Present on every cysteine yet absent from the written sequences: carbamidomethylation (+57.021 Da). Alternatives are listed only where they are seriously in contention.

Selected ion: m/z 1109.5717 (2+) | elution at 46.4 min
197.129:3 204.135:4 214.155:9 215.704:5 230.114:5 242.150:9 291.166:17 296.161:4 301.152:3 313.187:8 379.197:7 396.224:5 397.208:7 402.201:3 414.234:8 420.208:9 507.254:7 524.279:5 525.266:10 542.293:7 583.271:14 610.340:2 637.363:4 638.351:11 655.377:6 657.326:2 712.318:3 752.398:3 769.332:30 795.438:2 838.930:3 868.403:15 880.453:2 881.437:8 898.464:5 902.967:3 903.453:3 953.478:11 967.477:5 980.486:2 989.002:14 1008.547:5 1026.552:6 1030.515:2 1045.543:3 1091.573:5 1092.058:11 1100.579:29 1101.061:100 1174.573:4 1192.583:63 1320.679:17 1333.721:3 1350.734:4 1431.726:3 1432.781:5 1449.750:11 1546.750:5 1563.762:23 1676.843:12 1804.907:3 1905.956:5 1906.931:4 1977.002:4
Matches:
1. QLATQINEKPQVVGEYESGK [very strong]
Theoretical neutral mass: 2217.1277 Da
Matched intensity: 90%
Cleavages seen: 16 of 19
Protein: Flagellar associated protein, transcriptional coactivator-like protein (Esi_0061_0121, D8LR14)
Location: 92-111
Organism: Ectocarpus siliculosus
Measured neutral mass: 2217.129 Da
Fragment matches: y2+ = 204.135; a2+ = 214.155; TQ internal = 230.114; b2+ = 242.150; y3+ = 291.166; b3-NH3+ = 296.161; ATQ internal = 301.152; b3+ = 313.187; b4-H2O+ = 396.224; b4-NH3+ = 397.208; y4-H2O+ = 402.201; b4+ = 414.234; y4+ = 420.208; b5-H2O+ = 524.279; b5-NH3+ = 525.266; b5+ = 542.293; y5+ = 583.271; b6-H2O+ = 637.363; b6-NH3+ = 638.351; b6+ = 655.377; y6+ = 712.318; b7-NH3+ = 752.398; y7+ = 769.332; y15++ = 838.930; y8+ = 868.403; b8-H2O+ = 880.453; b8-NH3+ = 881.437; b8+ = 898.464; y16++ = 902.967; y17++ = 953.478; y9+ = 967.477; y18-NH3++ = 980.486; y18++ = 989.002; b9-H2O+ = 1008.547; b9+ = 1026.552; y19++ = 1045.543; p-H2O++ = 1100.579; p-NH3++ = 1101.061; y11-H2O+ = 1174.573; y11+ = 1192.583; y12+ = 1320.679; b12-NH3+ = 1333.721; b12+ = 1350.734; y13-H2O+ = 1431.726; b13-NH3+ = 1432.781; y14-NH3+ = 1546.750; y14+ = 1563.762; y15+ = 1676.843; y16+ = 1804.907; y17+ = 1905.956; y18+ = 1977.002

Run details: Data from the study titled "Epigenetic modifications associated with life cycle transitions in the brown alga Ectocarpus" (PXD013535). The sample was prepared from Ectocarpus siliculosus. Protease for the digest: trypsin. Fragmentation: HCD; instrument: Q Exactive HF-X.